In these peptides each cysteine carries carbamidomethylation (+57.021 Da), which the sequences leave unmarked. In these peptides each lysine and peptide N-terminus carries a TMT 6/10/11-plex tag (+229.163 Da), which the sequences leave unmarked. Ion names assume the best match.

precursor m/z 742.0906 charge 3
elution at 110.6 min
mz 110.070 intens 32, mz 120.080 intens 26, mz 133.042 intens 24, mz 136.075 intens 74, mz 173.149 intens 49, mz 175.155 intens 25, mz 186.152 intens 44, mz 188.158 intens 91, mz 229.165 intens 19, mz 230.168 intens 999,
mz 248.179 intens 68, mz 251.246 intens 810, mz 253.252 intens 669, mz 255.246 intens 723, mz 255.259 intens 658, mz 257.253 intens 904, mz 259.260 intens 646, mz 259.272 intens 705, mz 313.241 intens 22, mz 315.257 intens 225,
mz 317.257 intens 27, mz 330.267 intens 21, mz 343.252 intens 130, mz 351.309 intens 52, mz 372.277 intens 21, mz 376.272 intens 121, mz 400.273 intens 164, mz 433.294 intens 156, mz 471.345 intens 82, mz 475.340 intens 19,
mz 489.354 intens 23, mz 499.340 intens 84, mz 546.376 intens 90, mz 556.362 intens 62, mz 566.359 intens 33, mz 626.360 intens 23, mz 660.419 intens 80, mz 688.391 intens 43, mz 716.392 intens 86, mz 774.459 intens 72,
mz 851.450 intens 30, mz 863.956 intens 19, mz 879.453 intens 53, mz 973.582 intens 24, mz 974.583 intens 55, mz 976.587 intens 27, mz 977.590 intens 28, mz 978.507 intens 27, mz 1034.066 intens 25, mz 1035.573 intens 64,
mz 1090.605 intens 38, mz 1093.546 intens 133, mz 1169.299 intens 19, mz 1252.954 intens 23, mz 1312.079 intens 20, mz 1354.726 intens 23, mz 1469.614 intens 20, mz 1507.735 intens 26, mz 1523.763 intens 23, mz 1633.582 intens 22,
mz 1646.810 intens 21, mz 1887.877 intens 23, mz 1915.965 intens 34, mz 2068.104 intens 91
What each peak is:
376.27  y1+ +K
433.29  y2+ +G
546.38  y3+ +L
660.42  y4+ +N
774.46  y5+ +N
566.36  y6++ +K
343.25  b1+ +I
400.27  b2+ +G
499.34  b3+ +V
556.36  b4+ +G
716.39  b5+ +C
879.45  b6+ +Y
1093.55  b8+ +VD
315.26  a1+
372.28  a2+
471.35  a3+
688.39  a5+
133.04  immonium C(cam)
136.08  immonium Y
230.17  whole tag
Candidates:
#1 IGVGCYVDKNNLGK | 0.99
Chemical formula: C90[13C]12H169N22[15N]3O27S
Error: -6.9 ppm
Cleavages seen: 12 of 13
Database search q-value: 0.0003
Residues whose order the peaks leave open: V7-D8

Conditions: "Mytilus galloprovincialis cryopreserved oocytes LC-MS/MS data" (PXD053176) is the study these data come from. The material is from Mytilus galloprovincialis. Conditions of this sample: material: oocytes; multiplexed conditions: seawater control, DMSO 1.5 M, ethylene glycol 1.5 M, each cryoprotectant with flash freezing or monitored slow freezing; fraction: 7. The protein sample was treated with trypsin for digestion. Note that the instrument was LTQ Orbitrap Elite.